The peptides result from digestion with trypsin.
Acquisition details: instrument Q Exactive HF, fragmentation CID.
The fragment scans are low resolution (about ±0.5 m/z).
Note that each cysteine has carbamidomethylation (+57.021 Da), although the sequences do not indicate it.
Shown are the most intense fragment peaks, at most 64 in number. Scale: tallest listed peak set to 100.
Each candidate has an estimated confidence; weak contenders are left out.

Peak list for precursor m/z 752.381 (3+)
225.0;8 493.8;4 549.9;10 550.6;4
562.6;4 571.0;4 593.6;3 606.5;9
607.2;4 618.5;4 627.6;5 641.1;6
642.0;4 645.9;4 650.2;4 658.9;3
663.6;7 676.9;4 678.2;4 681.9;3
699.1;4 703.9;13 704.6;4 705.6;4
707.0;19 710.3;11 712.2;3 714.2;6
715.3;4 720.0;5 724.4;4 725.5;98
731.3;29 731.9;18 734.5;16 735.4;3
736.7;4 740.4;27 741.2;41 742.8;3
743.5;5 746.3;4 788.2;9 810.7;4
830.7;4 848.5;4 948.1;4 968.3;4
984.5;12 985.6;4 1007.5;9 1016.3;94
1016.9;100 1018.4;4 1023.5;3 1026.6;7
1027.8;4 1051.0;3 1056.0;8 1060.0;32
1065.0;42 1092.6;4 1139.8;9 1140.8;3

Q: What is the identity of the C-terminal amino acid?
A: Lysine (K).

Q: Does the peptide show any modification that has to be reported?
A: Yes. On the peptide: oxidation on M17.

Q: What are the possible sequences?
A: HSPNSLETHLLSFEVNM[Oxidation]RK
How sure: 99%

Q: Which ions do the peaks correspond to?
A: y5+ = 663.6; y8+ +SFE = 1026.6; y9+ +L = 1139.8; y12++ +THL = 746.3; y13++ +E = 810.7; y17++ = 1016.3; y18++ +S = 1060.0; y18+++ = 707.0; b18+++ = 703.9; b10-H2O++ = 549.9; b11-H2O++ = 606.5; b14-H2O++ = 788.2; y8+ 13C = 1027.8; y9+ 13C = 1140.8

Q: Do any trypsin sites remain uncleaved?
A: 1 found, after R18.

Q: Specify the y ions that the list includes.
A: y5, y8, y9, y12, y13, y17 and y18.